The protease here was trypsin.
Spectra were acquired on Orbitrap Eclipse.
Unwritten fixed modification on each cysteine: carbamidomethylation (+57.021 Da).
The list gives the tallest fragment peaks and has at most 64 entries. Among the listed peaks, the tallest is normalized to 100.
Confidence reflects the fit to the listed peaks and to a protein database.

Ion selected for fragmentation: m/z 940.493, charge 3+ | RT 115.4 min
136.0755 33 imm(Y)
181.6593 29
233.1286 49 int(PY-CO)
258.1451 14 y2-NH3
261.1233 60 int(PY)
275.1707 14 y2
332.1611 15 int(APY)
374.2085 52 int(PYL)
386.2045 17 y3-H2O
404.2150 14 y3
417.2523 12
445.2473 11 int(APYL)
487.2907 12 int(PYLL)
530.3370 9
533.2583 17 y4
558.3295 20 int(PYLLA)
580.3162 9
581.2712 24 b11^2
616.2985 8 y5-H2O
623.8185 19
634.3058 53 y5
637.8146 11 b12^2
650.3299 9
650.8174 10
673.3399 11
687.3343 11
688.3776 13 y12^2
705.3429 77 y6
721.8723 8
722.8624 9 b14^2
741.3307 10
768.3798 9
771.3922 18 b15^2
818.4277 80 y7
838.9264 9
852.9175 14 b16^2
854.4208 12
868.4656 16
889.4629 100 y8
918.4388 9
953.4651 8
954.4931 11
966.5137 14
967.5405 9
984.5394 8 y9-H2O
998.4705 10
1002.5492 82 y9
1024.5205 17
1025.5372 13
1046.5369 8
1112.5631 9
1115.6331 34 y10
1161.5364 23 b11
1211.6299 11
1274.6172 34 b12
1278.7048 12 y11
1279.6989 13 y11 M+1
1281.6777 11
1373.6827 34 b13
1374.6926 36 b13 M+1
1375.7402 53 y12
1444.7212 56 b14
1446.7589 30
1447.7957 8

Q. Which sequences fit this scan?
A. YSGIGFGLHNDIVAPYLLALATEEQK
Est. probability: 0.99

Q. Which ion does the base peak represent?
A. What appears at m/z 889.4629 is y8, namely the last 8 residues (ALATEEQK), charge 1+.

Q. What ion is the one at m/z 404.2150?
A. You are looking at y3 at m/z 404.2150, which corresponds to the last 3 residues (EQK), charge 1+.